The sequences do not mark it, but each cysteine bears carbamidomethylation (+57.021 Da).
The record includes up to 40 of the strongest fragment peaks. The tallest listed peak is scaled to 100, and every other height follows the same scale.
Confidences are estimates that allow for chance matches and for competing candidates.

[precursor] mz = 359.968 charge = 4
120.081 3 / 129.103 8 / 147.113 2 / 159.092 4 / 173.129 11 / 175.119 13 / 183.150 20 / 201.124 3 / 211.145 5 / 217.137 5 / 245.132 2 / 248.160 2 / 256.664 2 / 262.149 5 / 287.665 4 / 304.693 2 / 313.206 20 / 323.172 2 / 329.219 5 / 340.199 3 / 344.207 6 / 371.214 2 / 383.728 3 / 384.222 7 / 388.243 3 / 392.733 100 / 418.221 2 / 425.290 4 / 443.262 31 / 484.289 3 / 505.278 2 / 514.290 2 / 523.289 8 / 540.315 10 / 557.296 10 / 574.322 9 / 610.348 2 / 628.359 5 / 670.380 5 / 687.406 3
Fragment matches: y1 +R = 175.119 | y3 +GR = 388.243 | y4 +W = 574.322 | y4²⁺ = 287.665 | y5 +L = 687.406 | y5²⁺ = 344.207 | y6²⁺ +P = 392.733 | b2 +SL = 201.124 | b3 +K = 329.219 | b4 +N = 443.262 | b5 +P = 540.315 | y3-NH3 = 371.214 | y4-NH3 = 557.296 | y5-NH3 = 670.380 | y6-NH3²⁺ = 384.222 | b5-NH3 = 523.289 | b5-NH3²⁺ = 262.149 | a2 = 173.129 | PI-CO internal = 183.150 | PI internal = 211.145 | KNP internal = 340.199 | PLWGR internal = 610.348 | Imm-W = 159.092
Best match: SLKNPIPLWGRR (0.99)
Mods: none; Molecular formula: C66H109N21O15; Monoisotopic mass: 1435.8412 Da; Intensity explained: 79%; Cleavages seen: 9 of 11; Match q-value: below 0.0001; From protein: Serine/threonine-protein kinase 31 (Stk31, Q99MW1); Species: Mus musculus; Precursor neutral mass: 1435.843 Da

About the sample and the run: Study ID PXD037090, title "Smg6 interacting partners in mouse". organism=Mus musculus. Conditions of this sample: material: chromatoid body from testis; genotype: control (Smg6 floxed, Ngn3-Cre negative); extract: DDX4 immunoprecipitation (chromatoid body isolation). Digested with trypsin. The instrument in this experiment was LTQ Orbitrap Elite; ions were fragmented by HCD.